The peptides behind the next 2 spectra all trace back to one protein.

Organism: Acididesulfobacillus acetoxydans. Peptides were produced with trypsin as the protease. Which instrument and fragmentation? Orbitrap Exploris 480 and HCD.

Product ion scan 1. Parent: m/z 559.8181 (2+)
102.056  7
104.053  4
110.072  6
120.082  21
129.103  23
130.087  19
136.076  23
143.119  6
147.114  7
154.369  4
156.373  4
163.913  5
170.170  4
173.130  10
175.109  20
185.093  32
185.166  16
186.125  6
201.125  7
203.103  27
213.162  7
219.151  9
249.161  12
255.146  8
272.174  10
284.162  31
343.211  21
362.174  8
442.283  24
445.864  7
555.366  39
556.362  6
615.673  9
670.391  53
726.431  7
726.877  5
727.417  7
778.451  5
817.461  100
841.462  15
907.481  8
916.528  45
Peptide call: TTVFDLVAPR
Conf.: 0.99
Peak annotations: 120.08 [imm. F], 173.13 [TV-CO internal], 175.11 [a2], 185.09 [b2-H2O], 185.17 [LV-CO internal], 201.13 [TV internal], 203.10 [b2], 213.16 [LV internal], 255.15 [y2-NH3], 272.17 [y2], 284.16 [b3-H2O], 343.21 [y3], 362.17 [VFD internal], 442.28 [y4], 555.37 [y5], 670.39 [y6], 817.46 [y7], 916.53 [y8]

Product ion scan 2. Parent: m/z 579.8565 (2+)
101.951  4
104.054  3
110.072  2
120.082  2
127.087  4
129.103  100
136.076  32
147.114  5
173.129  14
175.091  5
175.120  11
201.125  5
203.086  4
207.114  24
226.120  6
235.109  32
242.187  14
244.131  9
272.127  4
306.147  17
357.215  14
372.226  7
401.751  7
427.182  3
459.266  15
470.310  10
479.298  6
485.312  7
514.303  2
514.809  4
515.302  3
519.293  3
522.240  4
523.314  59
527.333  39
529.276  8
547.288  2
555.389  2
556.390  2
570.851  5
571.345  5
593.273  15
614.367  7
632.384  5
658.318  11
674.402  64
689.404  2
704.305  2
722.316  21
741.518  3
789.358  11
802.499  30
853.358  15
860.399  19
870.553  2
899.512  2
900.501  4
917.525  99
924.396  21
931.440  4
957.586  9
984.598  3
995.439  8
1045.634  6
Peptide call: IKDKFGPVVR
Conf.: 0.99
Peak annotations: 120.08 [imm. F], 175.12 [y1], 242.19 [b2], 244.13 [KD internal], 357.22 [b3], 372.23 [KDK internal], 401.75 [y7++], 459.27 [y8++], 470.31 [y4], 485.31 [b4], 519.29 [KDKF internal], 523.31 [y9++], 527.33 [y5], 570.85 [prec-H2O++], 571.35 [prec-NH3++], 614.37 [b5-H2O], 632.38 [b5], 674.40 [y6], 689.40 [b6], 802.50 [y7], 899.51 [y8-H2O], 900.50 [y8-NH3], 917.53 [y8], 984.60 [b9]
Probably mixed in: YAAMEAEM(+15.99)AR, 2+, precursor 579.75. Ions: 235.11 [b2], 306.15 [b3], 522.24 [y4], 593.27 [y5], 722.32 [y6], 853.36 [y7], 924.40 [y8], 995.44 [y9]

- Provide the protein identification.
  Molybdopterin molybdenumtransferase (DEACI_2566, A0A8S0Y3B0).

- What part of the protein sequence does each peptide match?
  IKDKFGPVVR (188-197), TTVFDLVAPR (295-304).

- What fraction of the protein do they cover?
  20 of 340 amino acid residues (6%).